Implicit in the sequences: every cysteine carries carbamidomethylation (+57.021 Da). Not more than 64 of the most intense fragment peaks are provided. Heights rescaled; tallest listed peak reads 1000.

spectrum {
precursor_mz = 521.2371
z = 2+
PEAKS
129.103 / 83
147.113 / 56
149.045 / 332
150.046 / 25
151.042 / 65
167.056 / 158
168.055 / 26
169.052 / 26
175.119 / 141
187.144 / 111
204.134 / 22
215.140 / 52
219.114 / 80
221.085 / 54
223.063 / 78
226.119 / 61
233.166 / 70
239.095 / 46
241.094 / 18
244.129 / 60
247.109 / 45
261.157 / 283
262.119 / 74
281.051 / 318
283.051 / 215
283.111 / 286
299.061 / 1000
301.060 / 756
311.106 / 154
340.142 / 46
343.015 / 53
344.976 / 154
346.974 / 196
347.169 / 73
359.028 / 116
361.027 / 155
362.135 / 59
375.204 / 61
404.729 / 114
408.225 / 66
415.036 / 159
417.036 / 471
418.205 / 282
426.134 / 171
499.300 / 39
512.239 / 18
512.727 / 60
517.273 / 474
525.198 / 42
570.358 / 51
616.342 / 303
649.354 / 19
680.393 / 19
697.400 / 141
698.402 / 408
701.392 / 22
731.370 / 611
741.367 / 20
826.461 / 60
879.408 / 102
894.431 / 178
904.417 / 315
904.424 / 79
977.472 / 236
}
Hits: {"M[Oxidation]YDVVAGDR": "99%"}
Chemical formula: C43H68N12O16S
Precursor mass error: -0.0 ppm
Backbone bonds with an ion: 7 of 8
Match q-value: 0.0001
Peak assignments:
y1 +R	175.119
y3 +GD	347.169
y4 +A	418.205
y5 +V	517.273
y6 +V	616.342
y7 +D	731.370
y8 +Y	894.431
b2 +M[Oxidation]Y	311.106
b3 +D	426.134
b4 +V	525.198
b2-CH4SO	247.109
b3-CH4SO	362.135
a2	283.111
p-NH3++	512.727

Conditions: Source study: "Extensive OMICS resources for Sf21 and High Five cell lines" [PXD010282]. Species listed for the study: Spodoptera frugiperda and Trichoplusia ni. Sample conditions: strain: High Five; material: cells; extract: tryptic peptides, high pH reversed-phase prefractionated; method: MaxQuant Andromeda peak list, HCD FTMS. Digest: trypsin. The peak lists were processed by MaxQuant, which moves fragments of known charge to their 1+ m/z.